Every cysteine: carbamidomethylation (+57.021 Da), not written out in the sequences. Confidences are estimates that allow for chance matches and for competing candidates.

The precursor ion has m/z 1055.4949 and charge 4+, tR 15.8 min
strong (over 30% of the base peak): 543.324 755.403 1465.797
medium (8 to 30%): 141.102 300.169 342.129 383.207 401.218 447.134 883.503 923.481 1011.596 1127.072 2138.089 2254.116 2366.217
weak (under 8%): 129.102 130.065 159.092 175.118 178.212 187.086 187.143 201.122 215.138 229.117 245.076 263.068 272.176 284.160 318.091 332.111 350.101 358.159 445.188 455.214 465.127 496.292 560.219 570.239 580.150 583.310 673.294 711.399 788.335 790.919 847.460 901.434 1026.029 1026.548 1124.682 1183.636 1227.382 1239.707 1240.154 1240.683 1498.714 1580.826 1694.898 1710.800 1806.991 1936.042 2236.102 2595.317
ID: LWTLSANDMEDDSM(ox)DLIDSDELLDPEDLKKPDPASLR (55%) / LWTLSANDM(ox)EDDSMDLIDSDELLDPEDLKKPDPASLR (45%)
The peaks do not settle the modification site.
Neutral mass: 4217.950 Da
Ion assignments (best match):
  1465.797 y13
  543.324 y5
  755.403 y7
  883.503 y8
  300.169 b2
  2138.089 y19
  401.218 b3
  383.207 b3-H2O
  342.129 internal DPE
  447.134 internal EDDS
  2366.217 y21
  1127.072 y20 2+
  1011.596 y9
  272.176 a2
  1936.042 y17
  455.214 internal LDPE
  711.399 internal PEDLKK
  1124.682 y10
  350.101 internal DSM(ox)
  1806.991 y16
  1580.826 y14
  847.460 y15 2+
  790.919 y14 2+
  583.310 internal PEDLK
  175.118 y1
  2236.102 y20-NH3
  901.434 b8
  1239.707 y11
  245.076 internal ED
  159.092 imm(W)
  496.292 b4-H2O
  1026.029 y18 2+
  332.111 internal SDE
  215.138 internal TL
  229.117 internal DL
  187.143 internal TL-CO
  263.068 internal M(ox)D
  318.091 internal DDS
  201.122 internal LS
  1240.154 y22 2+
  465.127 internal DDSM(ox)
  358.159 internal DEL

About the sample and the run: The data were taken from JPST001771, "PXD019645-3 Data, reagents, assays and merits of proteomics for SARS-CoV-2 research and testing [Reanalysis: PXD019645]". The sample: material: cells. Peptides were generated by digestion with trypsin. The experiment used Orbitrap Fusion Lumos as its mass spectrometer.